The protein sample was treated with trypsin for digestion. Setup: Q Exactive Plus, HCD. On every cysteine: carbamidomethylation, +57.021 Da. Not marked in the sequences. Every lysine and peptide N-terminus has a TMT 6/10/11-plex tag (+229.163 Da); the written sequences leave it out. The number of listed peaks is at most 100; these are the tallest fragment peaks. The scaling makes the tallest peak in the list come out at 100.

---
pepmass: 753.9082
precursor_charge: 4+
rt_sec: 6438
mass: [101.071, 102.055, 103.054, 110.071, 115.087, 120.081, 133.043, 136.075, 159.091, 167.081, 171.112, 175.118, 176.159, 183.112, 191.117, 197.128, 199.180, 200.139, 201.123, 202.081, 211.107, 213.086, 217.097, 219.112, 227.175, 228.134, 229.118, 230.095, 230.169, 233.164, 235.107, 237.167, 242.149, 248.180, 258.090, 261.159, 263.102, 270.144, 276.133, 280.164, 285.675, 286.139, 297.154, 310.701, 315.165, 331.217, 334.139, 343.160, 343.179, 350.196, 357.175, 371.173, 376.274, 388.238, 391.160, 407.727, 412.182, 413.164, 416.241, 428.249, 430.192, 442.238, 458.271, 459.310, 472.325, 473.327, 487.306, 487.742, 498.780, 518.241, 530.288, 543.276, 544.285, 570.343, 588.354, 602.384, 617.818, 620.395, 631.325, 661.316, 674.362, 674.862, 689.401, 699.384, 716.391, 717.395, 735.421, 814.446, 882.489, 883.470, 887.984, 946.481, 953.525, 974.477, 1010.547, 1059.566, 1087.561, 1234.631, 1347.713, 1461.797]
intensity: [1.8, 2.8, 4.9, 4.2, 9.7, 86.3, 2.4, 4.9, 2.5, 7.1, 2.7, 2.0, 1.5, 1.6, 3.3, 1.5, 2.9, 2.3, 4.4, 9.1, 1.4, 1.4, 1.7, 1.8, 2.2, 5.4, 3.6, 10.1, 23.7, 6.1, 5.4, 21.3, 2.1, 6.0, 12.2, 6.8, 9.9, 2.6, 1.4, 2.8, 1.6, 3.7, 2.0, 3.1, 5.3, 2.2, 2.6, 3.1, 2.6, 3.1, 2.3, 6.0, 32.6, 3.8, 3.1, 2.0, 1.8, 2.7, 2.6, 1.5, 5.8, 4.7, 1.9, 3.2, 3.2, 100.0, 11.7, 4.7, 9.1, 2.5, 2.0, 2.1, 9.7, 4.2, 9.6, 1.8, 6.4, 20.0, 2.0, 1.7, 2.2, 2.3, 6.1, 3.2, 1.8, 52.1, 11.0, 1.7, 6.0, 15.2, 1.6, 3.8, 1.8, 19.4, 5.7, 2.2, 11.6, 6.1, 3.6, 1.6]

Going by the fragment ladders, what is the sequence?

The neutral mass is 3011.604 Da for the 4+ precursor at m/z 753.9082.

y fragments, read from the C-terminus, starting with one water and one proton (19.018):
y1 376.274: +357.256 = K(+229.16)
y2 473.327: +97.053 = P
y3 620.395: +147.068 = F
y4 735.421: +115.026 = D
y5 882.489: +147.068 = F
y6 953.525: +71.036 = A
y7 1010.547: +57.022 = G
Last y ion to MH+: 2002.06 = an open gap

The b series goes from the N-terminus, and its starting value is a proton (1.007):
b1 331.217: +330.210 = T with the terminal +229.16
b2 388.238: +57.021 = G
b3 487.306: +99.068 = V
b4 588.354: +101.048 = T
b5 717.395: +129.041 = E
b6 814.446: +97.051 = P
b7 974.477: +160.031 = C(+57.02)
b8 1087.561: +113.084 = L/I
b9 1234.631: +147.070 = F
b10 1347.713: +113.082 = L/I

The complement of y 1010.547 lies 655.36 from b 1347.713: an open gap

These steps get as far as TGVTEPCLFL<gap 655.36>GAFDFPK, leaving the gaps open. Each L may be isoleucine.

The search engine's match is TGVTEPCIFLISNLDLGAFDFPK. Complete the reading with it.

- ISNLDL: calculated 655.354, observed 655.36
Calculated mass 3011.608 Da; observed 3011.604 Da.

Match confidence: very strong
Peak labels: Imm-E = 102.06, Imm-F = 120.08, Imm-C(cam) = 133.04, internal-LG = 171.11, internal-VT-H2O = 183.11, internal-AF-CO = 191.12, internal-LI-CO = 199.18, internal-NL-CO = 200.14, internal-VT = 201.12, internal-SN = 202.08, internal-AF = 219.11, internal-LI = 227.18, internal-NL = 228.13, internal-LD = 229.12, internal-PC-CO = 230.10, tag ion = 230.17, internal-IF-CO = 233.16, internal-FD-CO = 235.11, y2++ = 237.17, internal-LGA = 242.15, internal-PC = 258.09, internal-IF = 261.16, internal-FD = 263.10, internal-GAF = 276.13, internal-DLG = 286.14, internal-ISN-H2O = 297.15, y3++ = 310.70, internal-ISN = 315.17, b1 = 331.22, internal-AFD = 334.14, internal-NLD = 343.16, internal-DLGA = 357.18, internal-PCI = 371.17, y1 = 376.27, b2 = 388.24, internal-GAFD = 391.16, internal-LISN = 428.25, internal-SNLD = 430.19, a3 = 459.31, y2 = 473.33, b3 = 487.31, internal-PCIF = 518.24, b4-H2O = 570.34, b4 = 588.35, y3-H2O = 602.38, y3 = 620.40, internal-PCIFL = 631.33, a5 = 689.40, b5-H2O = 699.38, b5 = 717.40, y4 = 735.42, b6 = 814.45, y5 = 882.49, a7 = 946.48, y6 = 953.53, b7 = 974.48, y7 = 1010.55, a8 = 1059.57, b8 = 1087.56, b9 = 1234.63, b10 = 1347.71